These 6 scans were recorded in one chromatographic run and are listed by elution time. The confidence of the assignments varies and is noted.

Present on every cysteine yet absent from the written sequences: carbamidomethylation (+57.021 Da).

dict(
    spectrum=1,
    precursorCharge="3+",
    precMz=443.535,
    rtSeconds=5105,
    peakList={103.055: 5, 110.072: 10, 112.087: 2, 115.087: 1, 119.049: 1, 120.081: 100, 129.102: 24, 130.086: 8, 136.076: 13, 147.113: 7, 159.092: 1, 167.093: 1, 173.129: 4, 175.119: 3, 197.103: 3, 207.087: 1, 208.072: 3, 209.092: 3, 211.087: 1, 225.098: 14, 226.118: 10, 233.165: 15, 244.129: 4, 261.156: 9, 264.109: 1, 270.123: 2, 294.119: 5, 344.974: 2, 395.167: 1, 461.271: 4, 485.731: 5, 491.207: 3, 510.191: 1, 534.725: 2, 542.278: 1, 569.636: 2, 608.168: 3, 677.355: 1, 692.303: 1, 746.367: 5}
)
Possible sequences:
1. FLSHS[Phospho]TDSLNK - medium, 80%
2. FLSHST[Phospho]DSLNK - very low, 10%
3. FLS[Phospho]HSTDSLNK - very low, 5%
Annotation under the best match:
mz,ion
110.072,H immonium
120.081,F immonium
129.102,y1-H2O
130.086,y1-NH3
147.113,y1
197.103,internal SH-CO
207.087,internal SH-H2O
225.098,internal SH
233.165,a2
244.129,y2-NH3
261.156,b2
461.271,y4
485.731,b9-H3PO4 2+
491.207,y8 2+
534.725,b9 2+
542.278,y10-H3PO4 2+
677.355,y6
746.367,y7-H3PO4

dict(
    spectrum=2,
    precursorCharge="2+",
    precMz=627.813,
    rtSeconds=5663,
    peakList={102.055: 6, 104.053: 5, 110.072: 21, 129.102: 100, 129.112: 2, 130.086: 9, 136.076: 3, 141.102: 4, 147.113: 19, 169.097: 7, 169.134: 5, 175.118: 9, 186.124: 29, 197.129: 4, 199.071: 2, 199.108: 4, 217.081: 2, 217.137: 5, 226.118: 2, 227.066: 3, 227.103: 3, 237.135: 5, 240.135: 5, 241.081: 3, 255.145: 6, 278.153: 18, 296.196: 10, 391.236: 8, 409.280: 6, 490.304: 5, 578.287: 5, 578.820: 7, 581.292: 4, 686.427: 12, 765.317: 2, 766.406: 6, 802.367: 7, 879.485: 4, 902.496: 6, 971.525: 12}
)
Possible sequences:
1. GKS[Phospho]SEPVVIMK - fairly high, 95%
Annotation:
mz,ion
102.055,E immonium
104.053,M immonium
129.102,y1-H2O
130.086,y1-NH3
147.113,y1
169.097,b2-NH3
169.134,internal PV-CO
186.124,b2
197.129,internal PV
199.071,internal SE-H2O
199.108,internal EP-CO
217.081,internal SE
227.103,internal EP
255.145,b3-H3PO4
278.153,y2
296.196,internal PVV
391.236,y3
409.280,internal PVVI
490.304,y4
578.820,prec-H3PO4 2+
686.427,y6
765.317,b7
766.406,b8-H3PO4
879.485,b9-H3PO4
902.496,y8
971.525,y9-H3PO4

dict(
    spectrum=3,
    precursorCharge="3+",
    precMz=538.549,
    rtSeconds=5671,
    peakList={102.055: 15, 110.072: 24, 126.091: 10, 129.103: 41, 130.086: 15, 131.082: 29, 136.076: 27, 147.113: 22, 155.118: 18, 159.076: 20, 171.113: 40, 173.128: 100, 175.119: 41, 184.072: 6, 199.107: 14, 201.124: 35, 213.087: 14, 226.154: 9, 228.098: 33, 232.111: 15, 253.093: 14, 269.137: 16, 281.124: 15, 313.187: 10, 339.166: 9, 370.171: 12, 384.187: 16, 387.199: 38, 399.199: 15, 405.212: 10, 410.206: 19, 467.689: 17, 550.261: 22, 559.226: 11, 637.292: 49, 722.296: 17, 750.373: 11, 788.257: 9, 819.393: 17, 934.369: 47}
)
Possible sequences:
1. SLS[Phospho]NPTPDYCHDK - fairly high, 85%
2. SLSNPT[Phospho]PDYCHDK - very low, 10%
Annotation under the best match:
mz,ion
110.072,H immonium
129.103,y1-H2O
130.086,y1-NH3
136.076,Y immonium
147.113,y1
173.128,a2
201.124,b2
384.187,b4-H3PO4
399.199,y3
410.206,internal NPTP
467.689,y7 2+
559.226,y4
722.296,y5
934.369,y7

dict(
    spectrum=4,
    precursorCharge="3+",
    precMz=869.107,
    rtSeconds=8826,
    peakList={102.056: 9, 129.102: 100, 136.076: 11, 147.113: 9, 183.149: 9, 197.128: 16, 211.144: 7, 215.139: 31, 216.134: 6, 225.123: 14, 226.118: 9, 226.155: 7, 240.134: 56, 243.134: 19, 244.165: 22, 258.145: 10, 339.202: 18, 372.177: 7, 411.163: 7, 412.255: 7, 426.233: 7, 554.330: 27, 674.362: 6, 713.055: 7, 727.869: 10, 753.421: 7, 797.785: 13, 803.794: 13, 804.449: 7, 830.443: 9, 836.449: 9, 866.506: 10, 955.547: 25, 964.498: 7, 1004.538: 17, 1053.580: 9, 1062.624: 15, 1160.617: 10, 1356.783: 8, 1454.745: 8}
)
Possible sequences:
1. ELEKPIQSKPQS[Phospho]PVIQAAAVS[Phospho]PK - high, 98%
Annotation:
mz,ion
102.056,a1
129.102,y1-H2O
147.113,y1
183.149,internal PI-CO
197.128,internal PV
211.144,internal PI
215.139,a2
216.134,internal SK
225.123,b2-H2O
226.118,internal PQ
226.155,y2-H2O
240.134,internal EK-H2O
243.134,b2
244.165,y2
258.145,internal EK
339.202,internal PIQ
372.177,b3
411.163,y3
412.255,y4-H3PO4
426.233,internal PIQS
554.330,y6-H3PO4
674.362,b12-H3PO4 2+
727.869,y14-H3PO4 2+
753.421,y8-H3PO4
836.449,prec-H3PO4 3+
866.506,y9-H3PO4
1004.538,y19-H3PO4 2+
1062.624,y11-H3PO4
1454.745,y14-H3PO4

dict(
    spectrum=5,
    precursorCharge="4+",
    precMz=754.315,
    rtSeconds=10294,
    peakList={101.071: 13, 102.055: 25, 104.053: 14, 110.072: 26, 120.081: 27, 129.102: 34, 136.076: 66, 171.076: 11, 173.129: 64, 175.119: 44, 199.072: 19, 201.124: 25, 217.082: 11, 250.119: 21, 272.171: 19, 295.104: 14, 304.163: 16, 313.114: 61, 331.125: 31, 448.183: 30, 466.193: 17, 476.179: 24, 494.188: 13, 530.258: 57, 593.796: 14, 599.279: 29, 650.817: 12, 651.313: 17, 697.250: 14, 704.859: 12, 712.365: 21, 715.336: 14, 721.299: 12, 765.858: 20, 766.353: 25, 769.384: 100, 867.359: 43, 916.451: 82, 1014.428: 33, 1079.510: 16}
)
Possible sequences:
1. TVMDGGLES[Phospho]DGPNMTENGLEDESRPQR - low, 55%
2. other - low, 45%
Annotation:
mz,ion
101.071,Q immonium
102.055,E immonium
104.053,M immonium
173.129,a2
175.119,y1
201.124,b2
476.179,internal NMTE
593.796,y10 2+
650.817,y11 2+
651.313,y11 2+ M+1
715.336,y12 2+
765.858,y13 2+
766.353,y13 2+ M+1

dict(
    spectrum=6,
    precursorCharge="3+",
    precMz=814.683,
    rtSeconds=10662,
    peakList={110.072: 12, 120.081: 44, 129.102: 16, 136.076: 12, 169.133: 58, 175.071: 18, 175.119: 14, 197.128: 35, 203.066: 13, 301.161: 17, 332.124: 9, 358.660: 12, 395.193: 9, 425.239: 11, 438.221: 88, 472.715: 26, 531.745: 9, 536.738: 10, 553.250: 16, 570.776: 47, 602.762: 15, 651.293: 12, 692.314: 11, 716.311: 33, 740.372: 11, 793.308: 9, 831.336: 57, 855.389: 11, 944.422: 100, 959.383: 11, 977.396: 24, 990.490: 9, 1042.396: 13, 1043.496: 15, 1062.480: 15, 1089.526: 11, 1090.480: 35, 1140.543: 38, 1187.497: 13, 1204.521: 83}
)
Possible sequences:
1. DSFDDRGPSLNPVLDYDHGS[Phospho]R - high, 99%
Annotation:
mz,ion
110.072,H immonium
120.081,F immonium
136.076,Y immonium
169.133,internal PV-CO
175.071,a2
175.119,y1
197.128,internal PV
203.066,b2
301.161,y3-H3PO4
332.124,b3-H2O
358.660,y6-H3PO4 2+
425.239,internal PVLD
438.221,y4-H3PO4
472.715,y8-H3PO4 2+
536.738,b10-H2O 2+
553.250,y5-H3PO4
570.776,y10-H3PO4 2+
602.762,b11 2+
651.293,b12 2+
692.314,b13-NH3 2+
716.311,y6-H3PO4
793.308,b7
831.336,y7-H3PO4
944.422,y8-H3PO4
959.383,b9-H2O
977.396,b9
1042.396,y8
1043.496,y9-H3PO4
1062.480,a10
1090.480,b10
1140.543,y10-H3PO4
1187.497,b11-NH3
1204.521,b11

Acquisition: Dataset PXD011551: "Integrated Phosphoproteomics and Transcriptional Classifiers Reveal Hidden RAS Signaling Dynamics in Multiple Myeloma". organism=Homo sapiens. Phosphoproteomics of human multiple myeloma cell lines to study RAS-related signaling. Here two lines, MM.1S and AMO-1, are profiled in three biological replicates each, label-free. Conditions of this sample: health: multiple myeloma; strain: AMO-1; extract: phosphopeptide enrichment (Fe3+-IMAC). The enzyme used for digestion was trypsin. Acquired on Q Exactive Plus with HCD.